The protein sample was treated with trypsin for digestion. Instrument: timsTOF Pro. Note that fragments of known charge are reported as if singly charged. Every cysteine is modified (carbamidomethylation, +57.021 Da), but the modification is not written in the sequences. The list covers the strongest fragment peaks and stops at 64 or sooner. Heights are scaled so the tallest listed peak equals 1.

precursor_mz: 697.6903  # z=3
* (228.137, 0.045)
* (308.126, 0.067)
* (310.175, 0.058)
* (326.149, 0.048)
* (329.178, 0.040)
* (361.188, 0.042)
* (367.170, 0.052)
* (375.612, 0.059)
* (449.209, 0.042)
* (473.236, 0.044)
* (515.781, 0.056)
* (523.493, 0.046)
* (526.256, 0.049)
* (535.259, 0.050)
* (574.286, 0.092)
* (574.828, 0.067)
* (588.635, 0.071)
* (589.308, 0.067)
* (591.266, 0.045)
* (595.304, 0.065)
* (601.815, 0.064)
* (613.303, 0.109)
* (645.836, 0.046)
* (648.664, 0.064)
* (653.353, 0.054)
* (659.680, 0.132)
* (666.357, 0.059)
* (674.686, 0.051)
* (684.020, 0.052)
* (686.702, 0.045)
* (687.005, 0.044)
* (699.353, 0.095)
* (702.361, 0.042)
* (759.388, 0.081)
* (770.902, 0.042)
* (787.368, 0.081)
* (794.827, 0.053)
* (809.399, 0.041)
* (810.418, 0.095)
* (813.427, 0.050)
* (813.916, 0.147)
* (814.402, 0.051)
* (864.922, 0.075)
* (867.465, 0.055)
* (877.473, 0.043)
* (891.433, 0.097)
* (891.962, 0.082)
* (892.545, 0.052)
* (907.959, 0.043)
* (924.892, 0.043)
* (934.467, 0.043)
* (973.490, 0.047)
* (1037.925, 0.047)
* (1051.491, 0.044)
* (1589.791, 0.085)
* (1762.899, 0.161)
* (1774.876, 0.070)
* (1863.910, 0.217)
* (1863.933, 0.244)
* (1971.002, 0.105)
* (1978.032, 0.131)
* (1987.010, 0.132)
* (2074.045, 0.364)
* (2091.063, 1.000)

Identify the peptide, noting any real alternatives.
NLTHSLSLPWRPN(deam)TYYK, probability 95%

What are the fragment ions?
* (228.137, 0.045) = b(2)
* (308.126, 0.067) = unassigned
* (310.175, 0.058) = y(2)
* (326.149, 0.048) = unassigned
* (329.178, 0.040) = b(3)
* (361.188, 0.042) = unassigned
* (367.170, 0.052) = unassigned
* (375.612, 0.059) = unassigned
* (449.209, 0.042) = b(4)-NH3
* (473.236, 0.044) = y(3)
* (515.781, 0.056) = unassigned
* (523.493, 0.046) = unassigned
* (526.256, 0.049) = unassigned
* (535.259, 0.050) = b(5)-H2O
* (574.286, 0.092) = y(4)
* (574.828, 0.067) = unassigned
* (588.635, 0.071) = unassigned
* (589.308, 0.067) = unassigned
* (591.266, 0.045) = unassigned
* (595.304, 0.065) = unassigned
* (601.815, 0.064) = unassigned
* (613.303, 0.109) = y(9)(2+)
* (645.836, 0.046) = unassigned
* (648.664, 0.064) = unassigned
* (653.353, 0.054) = b(11)(2+)
* (659.680, 0.132) = y(16)(3+)
* (666.357, 0.059) = b(6)
* (674.686, 0.051) = unassigned
* (684.020, 0.052) = unassigned
* (686.702, 0.045) = unassigned
* (687.005, 0.044) = unassigned
* (699.353, 0.095) = unassigned
* (702.361, 0.042) = unassigned
* (759.388, 0.081) = b(13)(2+)
* (770.902, 0.042) = unassigned
* (787.368, 0.081) = unassigned
* (794.827, 0.053) = unassigned
* (809.399, 0.041) = unassigned
* (810.418, 0.095) = unassigned
* (813.427, 0.050) = y(13)(2+)
* (813.916, 0.147) = unassigned
* (814.402, 0.051) = unassigned
* (864.922, 0.075) = unassigned
* (867.465, 0.055) = unassigned
* (877.473, 0.043) = unassigned
* (891.433, 0.097) = unassigned
* (891.962, 0.082) = unassigned
* (892.545, 0.052) = unassigned
* (907.959, 0.043) = unassigned
* (924.892, 0.043) = unassigned
* (934.467, 0.043) = unassigned
* (973.490, 0.047) = unassigned
* (1037.925, 0.047) = unassigned
* (1051.491, 0.044) = unassigned
* (1589.791, 0.085) = unassigned
* (1762.899, 0.161) = y(14)
* (1774.876, 0.070) = unassigned
* (1863.910, 0.217) = unassigned
* (1863.933, 0.244) = y(15)
* (1971.002, 0.105) = unassigned
* (1978.032, 0.131) = unassigned
* (1987.010, 0.132) = unassigned
* (2074.045, 0.364) = unassigned
* (2091.063, 1.000) = p